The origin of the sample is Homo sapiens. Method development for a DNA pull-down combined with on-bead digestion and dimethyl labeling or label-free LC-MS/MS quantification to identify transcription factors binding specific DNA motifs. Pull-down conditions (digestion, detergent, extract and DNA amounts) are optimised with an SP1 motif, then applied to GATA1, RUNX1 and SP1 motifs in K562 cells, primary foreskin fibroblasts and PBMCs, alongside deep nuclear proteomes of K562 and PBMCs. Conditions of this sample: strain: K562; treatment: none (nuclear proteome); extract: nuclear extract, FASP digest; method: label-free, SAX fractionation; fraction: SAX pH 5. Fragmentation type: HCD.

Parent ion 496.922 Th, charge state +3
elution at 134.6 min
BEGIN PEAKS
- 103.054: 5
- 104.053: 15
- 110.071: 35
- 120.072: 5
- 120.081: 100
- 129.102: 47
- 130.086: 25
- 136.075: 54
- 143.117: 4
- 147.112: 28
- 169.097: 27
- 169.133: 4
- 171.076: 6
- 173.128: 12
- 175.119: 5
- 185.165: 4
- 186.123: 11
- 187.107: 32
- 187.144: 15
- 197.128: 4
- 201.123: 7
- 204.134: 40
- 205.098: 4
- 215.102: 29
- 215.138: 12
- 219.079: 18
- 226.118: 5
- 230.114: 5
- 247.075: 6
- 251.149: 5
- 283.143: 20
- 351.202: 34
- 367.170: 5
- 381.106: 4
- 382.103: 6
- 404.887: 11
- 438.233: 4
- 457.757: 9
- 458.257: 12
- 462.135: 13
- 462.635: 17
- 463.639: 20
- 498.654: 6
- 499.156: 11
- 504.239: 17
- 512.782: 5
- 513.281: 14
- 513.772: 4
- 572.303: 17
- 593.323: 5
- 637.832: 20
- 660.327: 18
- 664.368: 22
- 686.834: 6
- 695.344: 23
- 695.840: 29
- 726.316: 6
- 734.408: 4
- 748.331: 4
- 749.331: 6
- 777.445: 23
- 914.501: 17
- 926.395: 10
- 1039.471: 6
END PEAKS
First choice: VDMTQHLAEIFGK
P(correct): 0.99
Not ruled out: -
Mods: none; Calculated mass: 1487.7442 Da; Matched intensity: 65%; Backbone bonds with an ion: 10 of 12; Taxon: Homo sapiens; Observed mass: 1487.744 Da; Residues whose order the peaks leave open: T4-Q5, E9-I10
Peak annotations:
BEGIN PEAKS
- 103.054: 5 (?)
- 104.053: 15 (Imm-M)
- 110.071: 35 (Imm-H)
- 120.072: 5 (?)
- 120.081: 100 (Imm-F)
- 129.102: 47 (y1-H2O)
- 130.086: 25 (y1-NH3)
- 136.075: 54 (?)
- 143.117: 4 (?)
- 147.112: 28 (y1)
- 169.097: 27 (?)
- 169.133: 4 (?)
- 171.076: 6 (?)
- 173.128: 12 (?)
- 175.119: 5 (?)
- 185.165: 4 (?)
- 186.123: 11 (y2-H2O)
- 187.107: 32 (a2)
- 187.144: 15 (?)
- 197.128: 4 (?)
- 201.123: 7 (?)
- 204.134: 40 (y2)
- 205.098: 4 (internal-FG)
- 215.102: 29 (b2)
- 215.138: 12 (?)
- 219.079: 18 (internal-DM-CO)
- 226.118: 5 (?)
- 230.114: 5 (internal-TQ)
- 247.075: 6 (internal-DM)
- 251.149: 5 (internal-HL)
- 283.143: 20 (?)
- 351.202: 34 (y3)
- 367.170: 5 (internal-TQH)
- 381.106: 4 (?)
- 382.103: 6 (?)
- 404.887: 11 (?)
- 438.233: 4 (?)
- 457.757: 9 (y8++)
- 458.257: 12 (?)
- 462.135: 13 (?)
- 462.635: 17 (?)
- 463.639: 20 (?)
- 498.654: 6 (?)
- 499.156: 11 (?)
- 504.239: 17 (b9-H2O++)
- 512.782: 5 (y9-H2O++)
- 513.281: 14 (y9-NH3++)
- 513.772: 4 (?)
- 572.303: 17 (y10++)
- 593.323: 5 (y5)
- 637.832: 20 (y11++)
- 660.327: 18 (?)
- 664.368: 22 (y6)
- 686.834: 6 (y12-NH3++)
- 695.344: 23 (y12++)
- 695.840: 29 (y12++ iso1)
- 726.316: 6 (?)
- 734.408: 4 (?)
- 748.331: 4 (?)
- 749.331: 6 (?)
- 777.445: 23 (y7)
- 914.501: 17 (y8)
- 926.395: 10 (?)
- 1039.471: 6 (?)
END PEAKS